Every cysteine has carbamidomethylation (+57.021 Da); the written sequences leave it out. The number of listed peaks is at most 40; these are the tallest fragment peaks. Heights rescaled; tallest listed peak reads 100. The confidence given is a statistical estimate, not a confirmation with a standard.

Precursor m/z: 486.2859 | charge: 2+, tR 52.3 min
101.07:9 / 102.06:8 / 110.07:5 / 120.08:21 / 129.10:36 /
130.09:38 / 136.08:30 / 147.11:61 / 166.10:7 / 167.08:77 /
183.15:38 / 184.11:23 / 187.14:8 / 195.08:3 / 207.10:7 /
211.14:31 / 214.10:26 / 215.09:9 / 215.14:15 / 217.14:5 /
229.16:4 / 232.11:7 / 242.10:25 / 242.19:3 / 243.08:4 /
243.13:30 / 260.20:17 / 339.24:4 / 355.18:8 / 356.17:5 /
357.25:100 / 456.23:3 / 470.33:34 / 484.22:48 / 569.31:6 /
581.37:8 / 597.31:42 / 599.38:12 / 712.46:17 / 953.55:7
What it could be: {"QMLELPLK": "high, 99%"}
Modified residues: none; Precursor mass error: +5.3 ppm; Backbone bonds with an ion: 6 of 7; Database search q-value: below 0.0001; Residues the ladder does not order: Q1-M2
Peak annotations:
101.07:9 "a1" / 102.06:8 "E immonium" / 110.07:5 "n/a" / 120.08:21 "n/a" / 129.10:36 "y1-H2O" /
130.09:38 "y1-NH3" / 136.08:30 "n/a" / 147.11:61 "y1" / 166.10:7 "n/a" / 167.08:77 "n/a" /
183.15:38 "int. LP-CO" / 184.11:23 "n/a" / 187.14:8 "n/a" / 195.08:3 "n/a" / 207.10:7 "n/a" /
211.14:31 "int. LP" / 214.10:26 "n/a" / 215.09:9 "n/a" / 215.14:15 "int. LE-CO" / 217.14:5 "n/a" /
229.16:4 "n/a" / 232.11:7 "a2" / 242.10:25 "b2-H2O" / 242.19:3 "y2-H2O" / 243.08:4 "b2-NH3" /
243.13:30 "int. LE" / 260.20:17 "y2" / 339.24:4 "y3-H2O" / 355.18:8 "b3-H2O" / 356.17:5 "b3-NH3" /
357.25:100 "y3" / 456.23:3 "n/a" / 470.33:34 "y4" / 484.22:48 "b4-H2O" / 569.31:6 "n/a" /
581.37:8 "y5-H2O" / 597.31:42 "b5-H2O" / 599.38:12 "y5" / 712.46:17 "y6" / 953.55:7 "n/a"

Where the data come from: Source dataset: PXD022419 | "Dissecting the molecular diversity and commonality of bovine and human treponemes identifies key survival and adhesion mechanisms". Recorded for this sample: material: cell pellet. Protease: trypsin. Which instrument? Q Exactive.